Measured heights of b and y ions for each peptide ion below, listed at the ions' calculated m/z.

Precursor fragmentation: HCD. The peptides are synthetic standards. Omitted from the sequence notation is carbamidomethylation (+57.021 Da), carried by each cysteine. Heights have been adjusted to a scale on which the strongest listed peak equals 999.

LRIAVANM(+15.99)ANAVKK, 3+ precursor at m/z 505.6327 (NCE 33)
147.113 ... 432 y1;
227.660 ... 64 b4++;
270.192 ... 93 b2;
275.208 ... 482 y2;
277.195 ... 45 b5++;
280.182 ... 33 y5++;
312.713 ... 55 b6++;
315.700 ... 54 y6++;
369.735 ... 191 b7++;
374.276 ... 148 y3;
383.277 ... 73 b3;
389.218 ... 163 y7++;
443.252 ... 416 b8++;
445.313 ... 272 y4;
446.239 ... 158 y8++;
454.314 ... 678 b4;
478.771 ... 23 b9++;
481.758 ... 86 y9++;
531.292 ... 87 y10++;
535.792 ... 44 b10++;
553.382 ... 999 b5;
559.356 ... 563 y5;
571.311 ... 111 b11++;
623.353 ... 20 y12++;
624.419 ... 847 b6;
630.393 ... 682 y6;
738.462 ... 858 b7;
777.429 ... 147 y7;
885.497 ... 38 b8;
891.472 ... 90 y8;
956.535 ... 20 b9;
962.509 ... 39 y9;
1070.578 ... 8 b10;
1141.615 ... 25 b11;
1240.683 ... 23 b12

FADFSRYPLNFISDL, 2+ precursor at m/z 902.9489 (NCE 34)
132.102 ... 366 y1;
219.113 ... 487 b2;
247.129 ... 373 y2;
334.140 ... 468 b3;
444.206 ... 59 b7++;
447.245 ... 40 y4;
481.208 ... 37 b4;
492.732 ... 133 b8++;
549.274 ... 88 b9++;
568.240 ... 36 b5;
606.296 ... 215 b10++;
679.830 ... 201 b11++;
724.341 ... 569 b6;
837.402 ... 40 b14++;
887.405 ... 418 b7;
984.457 ... 58 b8;
1097.542 ... 363 b9;
1211.584 ... 999 b10;
1237.658 ... 47 y10;
1324.690 ... 78 y11;
1358.653 ... 379 b11;
1471.737 ... 66 b12;
1471.758 ... 66 y12;
1586.785 ... 41 y13;
1673.796 ... 49 b14

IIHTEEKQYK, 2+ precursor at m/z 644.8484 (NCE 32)
147.113 ... 266 y1;
310.176 ... 178 y2;
364.234 ... 163 b3;
531.764 ... 999 y8++;
588.306 ... 340 y9++;
925.463 ... 295 y7;
979.521 ... 117 b8;
1062.521 ... 310 y8

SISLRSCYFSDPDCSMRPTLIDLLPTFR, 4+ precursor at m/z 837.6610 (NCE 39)
175.119 ... 694 y1;
201.123 ... 447 b2;
322.187 ... 104 y2;
423.235 ... 130 y3;
520.288 ... 999 y4;
557.341 ... 95 b5;
633.372 ... 190 y5;
746.456 ... 460 y6;
786.950 ... 56 y13++;
804.403 ... 179 b7;
861.483 ... 237 y7;
910.482 ... 324 y15++;
967.467 ... 216 b8;
967.995 ... 85 y16++;
974.567 ... 67 y8;
1016.521 ... 524 y17++;
1058.508 ... 110 b27+++;
1114.535 ... 91 b9;
1201.567 ... 75 b10;
1285.751 ... 189 y11;
1301.590 ... 164 b22++;
1316.594 ... 430 b11

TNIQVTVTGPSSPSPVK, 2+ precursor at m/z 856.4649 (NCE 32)
147.113 ... 70 y1;
216.098 ... 999 b2;
329.182 ... 387 b3;
343.234 ... 193 y3;
430.266 ... 27 y4;
457.241 ... 208 b4;
527.319 ... 315 y5;
556.309 ... 126 b5;
614.351 ... 109 y6;
657.357 ... 36 b6;
798.436 ... 313 y8;
855.457 ... 540 y9;
956.505 ... 821 y10;
1055.573 ... 275 y11;
1156.621 ... 762 y12;
1255.689 ... 398 y13;
1383.748 ... 125 y14;
1496.832 ... 28 y15

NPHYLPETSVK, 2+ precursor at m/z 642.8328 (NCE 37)
147.113 ... 436 y1;
212.103 ... 42 b2;
246.181 ... 175 y2;
333.213 ... 196 y3;
349.162 ... 144 b3;
361.685 ... 13 b6++;
434.261 ... 301 y4;
512.225 ... 65 b4;
537.285 ... 413 y9++;
563.304 ... 50 y5;
585.811 ... 31 y10++;
625.309 ... 152 b5;
660.356 ... 999 y6;
773.440 ... 576 y7;
851.405 ... 12 b7;
936.504 ... 532 y8;
1073.563 ... 95 y9

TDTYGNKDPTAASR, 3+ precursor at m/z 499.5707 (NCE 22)
175.119 ... 7 y1;
202.616 ... 20 y4++;
217.082 ... 421 b2;
253.140 ... 8 y5++;
262.151 ... 19 y2;
301.666 ... 321 y6++;
318.130 ... 155 b3;
333.188 ... 132 y3;
359.180 ... 23 y7++;
390.680 ... 8 b7++;
404.225 ... 282 y4;
423.227 ... 29 y8++;
448.193 ... 177 b8++;
480.249 ... 47 y9++;
481.193 ... 23 b4;
496.720 ... 45 b9++;
505.273 ... 120 y5;
508.760 ... 564 y10++;
547.243 ... 86 b10++;
582.762 ... 23 b11++;
590.291 ... 506 y11++;
602.326 ... 253 y6;
640.815 ... 999 y12++;
652.257 ... 17 b6;
698.329 ... 133 y13++;
717.353 ... 44 y7;
780.352 ... 12 b7;
895.379 ... 143 b8;
992.432 ... 7 b9;
1093.480 ... 7 b10

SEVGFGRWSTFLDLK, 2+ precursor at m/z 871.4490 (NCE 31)
147.113 ... 558 y1;
217.082 ... 339 b2;
260.197 ... 999 y2;
316.150 ... 92 b3;
373.172 ... 59 b4;
375.224 ... 244 y3;
488.308 ... 130 y4;
713.878 ... 59 y12++;
733.363 ... 129 b7;
741.854 ... 48 b13++;
763.412 ... 203 y13++;
1006.474 ... 58 b9;
1107.522 ... 97 b10;
1254.590 ... 147 b11;
1367.674 ... 169 b12;
1426.748 ... 56 y12;
1482.701 ... 762 b13;
1595.785 ... 140 b14